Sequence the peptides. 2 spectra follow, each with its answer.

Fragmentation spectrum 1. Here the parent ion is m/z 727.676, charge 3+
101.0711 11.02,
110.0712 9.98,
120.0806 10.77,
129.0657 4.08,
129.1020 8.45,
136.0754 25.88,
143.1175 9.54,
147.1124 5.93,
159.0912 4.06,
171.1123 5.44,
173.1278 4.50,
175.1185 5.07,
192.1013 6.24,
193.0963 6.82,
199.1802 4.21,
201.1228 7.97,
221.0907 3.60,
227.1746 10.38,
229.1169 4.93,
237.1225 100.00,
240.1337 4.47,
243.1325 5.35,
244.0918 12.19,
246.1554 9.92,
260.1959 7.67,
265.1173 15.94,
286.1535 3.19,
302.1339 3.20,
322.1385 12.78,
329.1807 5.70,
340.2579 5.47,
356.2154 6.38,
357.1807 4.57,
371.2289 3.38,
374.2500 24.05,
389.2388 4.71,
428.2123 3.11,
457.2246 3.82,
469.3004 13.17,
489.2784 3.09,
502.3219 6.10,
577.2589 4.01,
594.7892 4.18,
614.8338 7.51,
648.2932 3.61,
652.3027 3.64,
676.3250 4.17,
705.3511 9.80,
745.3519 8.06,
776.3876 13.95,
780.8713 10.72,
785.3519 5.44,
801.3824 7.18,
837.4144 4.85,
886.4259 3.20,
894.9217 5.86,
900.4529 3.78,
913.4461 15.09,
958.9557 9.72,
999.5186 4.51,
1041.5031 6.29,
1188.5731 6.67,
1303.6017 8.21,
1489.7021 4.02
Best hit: TYGADLASVDFQHASEDARK
Estimated confidence: 99%
PTMs: none
Source protein: Leukocyte elastase inhibitor (SERPINB1, P30740)
What each peak is:
- 237.1225: a2
- 136.0754: imm Y
- 374.2500: y3
- 265.1173: b2
- 913.4461: y8
- 776.3876: y7
- 322.1385: b3
- 244.0918: int(GAD)
- 101.0711: imm Q
- 120.0806: imm F
- 780.8713: y14^2
- 110.0712: imm H
- 705.3511: y6
- 958.9557: y18^2
- 129.1020: y1-H2O
- 1303.6017: y11
- 745.3519: y13^2
- 201.1228: int(DL-CO)
- 193.0963: int(YG-CO)
- 1188.5731: y10
- 1041.5031: y9
- 147.1124: y1
- 894.9217: y16^2
- 229.1169: int(DL)
- 837.4144: y15^2
- 594.7892: y10^2
- 129.0657: int(GA)
- 1489.7021: y13
- 457.2246: y8^2
- 652.3027: y11^2
- 221.0907: int(YG)
- 371.2289: int(LASV)
- 302.1339: int(SVD)
- 489.2784: y4

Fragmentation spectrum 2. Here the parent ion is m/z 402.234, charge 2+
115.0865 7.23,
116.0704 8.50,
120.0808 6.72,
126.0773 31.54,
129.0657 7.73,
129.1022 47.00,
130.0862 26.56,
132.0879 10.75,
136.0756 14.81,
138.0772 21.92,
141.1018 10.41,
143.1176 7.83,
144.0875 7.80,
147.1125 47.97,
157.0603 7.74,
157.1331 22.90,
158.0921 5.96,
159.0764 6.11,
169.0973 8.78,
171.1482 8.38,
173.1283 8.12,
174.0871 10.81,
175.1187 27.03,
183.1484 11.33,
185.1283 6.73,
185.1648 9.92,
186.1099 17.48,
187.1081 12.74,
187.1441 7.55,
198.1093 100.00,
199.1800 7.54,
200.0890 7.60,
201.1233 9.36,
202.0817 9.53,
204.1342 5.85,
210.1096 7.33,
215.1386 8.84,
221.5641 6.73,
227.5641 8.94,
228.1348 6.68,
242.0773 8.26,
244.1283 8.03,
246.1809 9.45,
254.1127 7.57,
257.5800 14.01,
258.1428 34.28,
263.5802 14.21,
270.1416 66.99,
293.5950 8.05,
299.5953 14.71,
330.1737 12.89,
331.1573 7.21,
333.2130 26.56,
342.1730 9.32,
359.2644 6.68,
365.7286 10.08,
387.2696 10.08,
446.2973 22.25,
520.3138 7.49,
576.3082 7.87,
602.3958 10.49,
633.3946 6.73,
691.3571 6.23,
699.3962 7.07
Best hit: NSGVISVK
Estimated confidence: 85%
PTMs: none
Source protein: Copine-3 (CPNE3, O75131)
What each peak is:
- 147.1125: y1
- 129.1022: y1-H2O
- 130.0862: y1-NH3
- 333.2130: y3
- 446.2973: y4
- 174.0871: a2
- 202.0817: b2
- 246.1809: y2
- 215.1386: y4-NH3^2
- 242.0773: b3-NH3

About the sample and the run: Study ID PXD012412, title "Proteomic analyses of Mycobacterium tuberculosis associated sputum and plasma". Species listed for the study: Mycobacterium tuberculosis and Homo sapiens. The protease here was trypsin. Spectra were recorded on Q Exactive using HCD fragmentation.